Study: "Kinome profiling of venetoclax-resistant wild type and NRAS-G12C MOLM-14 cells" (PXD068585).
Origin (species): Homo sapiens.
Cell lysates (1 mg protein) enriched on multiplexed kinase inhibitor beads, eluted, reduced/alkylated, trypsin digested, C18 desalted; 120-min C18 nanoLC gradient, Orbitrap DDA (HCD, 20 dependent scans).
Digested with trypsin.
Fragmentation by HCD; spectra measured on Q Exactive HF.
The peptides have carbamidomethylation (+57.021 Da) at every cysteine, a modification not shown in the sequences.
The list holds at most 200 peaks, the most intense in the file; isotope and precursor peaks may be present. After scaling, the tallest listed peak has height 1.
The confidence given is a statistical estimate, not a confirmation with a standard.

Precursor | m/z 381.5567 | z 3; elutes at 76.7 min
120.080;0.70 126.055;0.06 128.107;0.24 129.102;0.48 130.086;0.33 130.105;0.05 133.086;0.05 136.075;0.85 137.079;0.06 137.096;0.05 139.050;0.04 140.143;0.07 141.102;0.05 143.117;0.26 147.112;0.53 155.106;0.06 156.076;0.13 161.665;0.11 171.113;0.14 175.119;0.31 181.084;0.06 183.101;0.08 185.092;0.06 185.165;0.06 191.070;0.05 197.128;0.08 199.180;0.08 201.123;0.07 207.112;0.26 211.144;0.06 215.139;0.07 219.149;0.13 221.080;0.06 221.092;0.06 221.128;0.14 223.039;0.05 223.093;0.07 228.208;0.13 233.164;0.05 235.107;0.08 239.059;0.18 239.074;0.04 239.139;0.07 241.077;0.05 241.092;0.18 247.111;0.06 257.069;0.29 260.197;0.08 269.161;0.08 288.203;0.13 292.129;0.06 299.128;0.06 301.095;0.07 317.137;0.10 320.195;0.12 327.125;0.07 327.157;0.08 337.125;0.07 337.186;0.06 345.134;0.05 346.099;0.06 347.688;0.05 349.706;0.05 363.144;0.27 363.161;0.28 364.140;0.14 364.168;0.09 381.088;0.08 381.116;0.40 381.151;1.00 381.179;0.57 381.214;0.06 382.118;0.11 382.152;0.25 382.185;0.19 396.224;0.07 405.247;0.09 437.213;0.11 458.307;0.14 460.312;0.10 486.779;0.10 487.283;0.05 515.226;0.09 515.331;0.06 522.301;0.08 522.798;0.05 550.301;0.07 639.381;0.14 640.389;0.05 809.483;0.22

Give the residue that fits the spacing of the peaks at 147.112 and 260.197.
They sit 113.085 apart, and that matches leucine or isoleucine (L/I) (residue mass 113.084).

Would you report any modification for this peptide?
No, nothing to report.

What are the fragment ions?
147.112 = y1, 260.197 = y2, 639.381 = y5, 320.195 = y5++, 809.483 = y7, 405.247 = y7++, 486.779 = y8++, 522.301 = y9++, 171.113 = b2, 129.102 = y1-H2O, 130.086 = y1-NH3, 143.117 = a2, 292.129 = internal AYG, 437.213 = internal GLHE, 136.075 = imm(Y), 130.105 = y1-H2O isotope, 137.079 = imm(Y) isotope, 487.283 = y8++ isotope, 522.798 = y9++ isotope, 640.389 = y5 isotope

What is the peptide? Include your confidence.
VAYGLHELLK (prob. 0.99)

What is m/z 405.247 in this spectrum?
It is y7++ at m/z 405.247: the last 7 residues (GLHELLK), charge 2+.

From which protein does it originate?
Golgi-specific brefeldin A-resistance guanine nucleotide exchange factor 1 (GBF1, Q92538), residues 1243 to 1252.